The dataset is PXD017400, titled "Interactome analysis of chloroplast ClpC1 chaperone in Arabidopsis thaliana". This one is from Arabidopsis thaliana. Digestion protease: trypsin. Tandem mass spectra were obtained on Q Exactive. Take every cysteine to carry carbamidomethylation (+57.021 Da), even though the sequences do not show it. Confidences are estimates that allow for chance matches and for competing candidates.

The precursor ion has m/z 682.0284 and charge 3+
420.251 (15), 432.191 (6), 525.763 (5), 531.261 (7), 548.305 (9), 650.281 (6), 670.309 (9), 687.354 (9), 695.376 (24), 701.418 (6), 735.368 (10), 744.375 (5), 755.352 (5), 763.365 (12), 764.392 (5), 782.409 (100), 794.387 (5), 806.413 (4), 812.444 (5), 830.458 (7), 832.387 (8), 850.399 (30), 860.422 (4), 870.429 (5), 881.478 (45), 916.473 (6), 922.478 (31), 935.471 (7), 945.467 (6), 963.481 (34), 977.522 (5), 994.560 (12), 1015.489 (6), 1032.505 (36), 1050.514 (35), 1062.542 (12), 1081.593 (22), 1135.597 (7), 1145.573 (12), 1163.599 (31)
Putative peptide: SLGYGEKDISLVSFQSVSK
Certainty: secure
Next best: -
Mods: none | Chemical formula: C91H146N22O31 | Mass error: +5.3 ppm | Matched intensity: 77% | Backbone bonds with an ion: 11 of 18 | Order not shown by the fragments: S1-L2, G3-Y4, G5-K7, S16-K19
Explained peaks: 420.251 (y4); 525.763 (b10 2+); 548.305 (y5); 695.376 (y6); 735.368 (b7); 764.392 (y7-H2O); 782.409 (y7); 812.444 (y15 2+); 832.387 (b8-H2O); 850.399 (b8); 881.478 (y8); 922.478 (y17 2+); 945.467 (b9-H2O); 963.481 (b9); 994.560 (y9); 1032.505 (b10-H2O); 1050.514 (b10); 1081.593 (y10); 1135.597 (a11); 1163.599 (b11)